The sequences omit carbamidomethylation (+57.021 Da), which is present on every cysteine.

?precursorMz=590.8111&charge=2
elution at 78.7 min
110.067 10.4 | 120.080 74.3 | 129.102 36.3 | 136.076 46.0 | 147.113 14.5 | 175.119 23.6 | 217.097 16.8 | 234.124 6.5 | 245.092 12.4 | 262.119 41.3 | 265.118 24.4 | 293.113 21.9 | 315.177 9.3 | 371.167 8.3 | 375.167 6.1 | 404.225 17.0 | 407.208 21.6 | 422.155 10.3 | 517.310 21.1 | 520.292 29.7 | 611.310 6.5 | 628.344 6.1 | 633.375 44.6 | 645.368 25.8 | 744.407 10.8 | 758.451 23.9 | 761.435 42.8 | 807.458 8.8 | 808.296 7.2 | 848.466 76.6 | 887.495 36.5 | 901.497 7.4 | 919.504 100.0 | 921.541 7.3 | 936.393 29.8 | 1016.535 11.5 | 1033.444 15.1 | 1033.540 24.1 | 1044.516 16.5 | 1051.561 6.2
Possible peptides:
- FNASQLITMR | high
Modifications: none
Molecular formula: C51H85N15O15S
Monoisotopic mass: 1179.6070 Da
Share of listed intensity explained: 54%
Bond coverage: 8 of 9
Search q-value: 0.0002
Neutral mass: 1179.608 Da
Order taken from the database: T8-M9
Fragment assignments: y1 (175.119), y3 (407.208), y4 (520.292), y5 (633.375), y6 (761.435), y7 (848.466), y8 (919.504), y9 (1033.540), b2 (262.119), y6-NH3 (744.407), y8-H2O (901.497), b2-NH3 (245.092), a2 (234.124), imm F (120.080)

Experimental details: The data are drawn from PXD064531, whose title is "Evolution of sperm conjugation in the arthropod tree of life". Recorded for this sample: organism: Cuerna striata; material: spermatostyles (pooled from several males); extract: SDS-PAGE gel slice, in-gel tryptic digest; fraction: gel slice 4. The digestion used trypsin. Spectrometer: Orbitrap Fusion Lumos.